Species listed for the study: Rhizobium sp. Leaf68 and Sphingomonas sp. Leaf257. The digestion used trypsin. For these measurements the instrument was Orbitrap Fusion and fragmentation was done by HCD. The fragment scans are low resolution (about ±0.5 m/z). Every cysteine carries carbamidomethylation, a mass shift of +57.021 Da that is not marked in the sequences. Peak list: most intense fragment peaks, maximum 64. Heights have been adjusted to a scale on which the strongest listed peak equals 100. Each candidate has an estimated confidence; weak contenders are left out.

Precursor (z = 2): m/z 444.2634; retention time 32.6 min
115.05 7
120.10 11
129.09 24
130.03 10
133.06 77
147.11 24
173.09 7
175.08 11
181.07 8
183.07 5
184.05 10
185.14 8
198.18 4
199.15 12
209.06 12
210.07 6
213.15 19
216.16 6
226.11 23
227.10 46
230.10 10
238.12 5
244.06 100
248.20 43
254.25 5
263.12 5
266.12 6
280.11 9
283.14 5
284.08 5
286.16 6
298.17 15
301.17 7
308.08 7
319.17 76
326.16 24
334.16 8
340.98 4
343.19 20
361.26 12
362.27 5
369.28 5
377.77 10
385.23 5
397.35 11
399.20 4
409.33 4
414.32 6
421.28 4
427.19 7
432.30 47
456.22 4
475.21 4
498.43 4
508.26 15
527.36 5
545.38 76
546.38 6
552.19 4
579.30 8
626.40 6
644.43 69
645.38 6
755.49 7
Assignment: DQVLIATK
Confidence: 99%
Formula: C39H70N10O13; Theoretical neutral mass: 886.5124 Da; Cleavages seen: 6 of 7; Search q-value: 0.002; Order not shown by the fragments: D1-Q2
Assigned peaks: y1+ at 147.11 | y2+ at 248.20 | y3+ at 319.17 | y4+ at 432.30 | y5+ at 545.38 | y6+ at 644.43 | b2+ at 244.06 | b3+ at 343.19 | b4+ at 456.22 | y1-H2O+ at 129.09 | y2-H2O+ at 230.10 | y3-H2O+ at 301.17 | y4-H2O+ at 414.32 | y5-H2O+ at 527.36 | y6-H2O+ at 626.40 | y7-NH3+ at 755.49 | y7-H2O++ at 377.77 | b2-H2O+ at 226.11 | b2-NH3+ at 227.10 | b3-NH3+ at 326.16 | a2+ at 216.16 | y5+ iso1 at 546.38 | y6+ iso1 at 645.38